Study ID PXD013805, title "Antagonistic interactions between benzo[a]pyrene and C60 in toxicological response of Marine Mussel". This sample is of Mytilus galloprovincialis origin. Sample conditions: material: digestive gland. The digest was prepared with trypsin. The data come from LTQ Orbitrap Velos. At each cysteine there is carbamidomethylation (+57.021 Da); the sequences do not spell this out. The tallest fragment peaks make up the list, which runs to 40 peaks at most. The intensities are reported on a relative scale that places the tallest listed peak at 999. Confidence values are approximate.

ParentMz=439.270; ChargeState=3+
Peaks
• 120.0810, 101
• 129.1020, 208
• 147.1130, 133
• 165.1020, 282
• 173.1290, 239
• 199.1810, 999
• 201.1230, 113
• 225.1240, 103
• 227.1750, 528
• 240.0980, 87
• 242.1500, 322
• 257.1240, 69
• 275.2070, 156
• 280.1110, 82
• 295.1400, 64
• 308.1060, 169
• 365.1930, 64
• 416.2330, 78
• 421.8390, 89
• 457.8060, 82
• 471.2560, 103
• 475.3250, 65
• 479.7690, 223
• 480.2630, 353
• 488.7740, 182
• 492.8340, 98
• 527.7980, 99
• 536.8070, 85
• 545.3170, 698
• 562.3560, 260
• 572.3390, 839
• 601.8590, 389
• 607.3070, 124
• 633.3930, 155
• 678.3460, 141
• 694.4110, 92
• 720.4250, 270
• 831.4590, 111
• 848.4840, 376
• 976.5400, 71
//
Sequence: ILLQQSASTVKK
How sure: 0.99
Lower-ranked matches: none found
Calculated mass: 1314.7871 Da | Explained intensity: 70% | Cleavages seen: 10 of 11 | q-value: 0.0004 | Taxon: Mytilus galloprovincialis | Neutral mass: 1314.788 Da | Stretches of unproven order: T9-V10
Peak labels:
- y1, 147.1130
- y2, 275.2070
- y4, 475.3250
- y5, 562.3560
- y6, 633.3930
- y7, 720.4250
- y8, 848.4840
- y9, 976.5400
- y9^2+, 488.7740
- y10^2+, 545.3170
- y11^2+, 601.8590
- b2, 227.1750
- y1-H2O, 129.1020
- y8-NH3, 831.4590
- y8-NH3^2+, 416.2330
- y9-H2O^2+, 479.7690
- y9-NH3^2+, 480.2630
- y10-NH3^2+, 536.8070
- a2, 199.1810
- int TV-CO, 173.1290
- int TV, 201.1230
- int LQ, 242.1500
- int QQ, 257.1240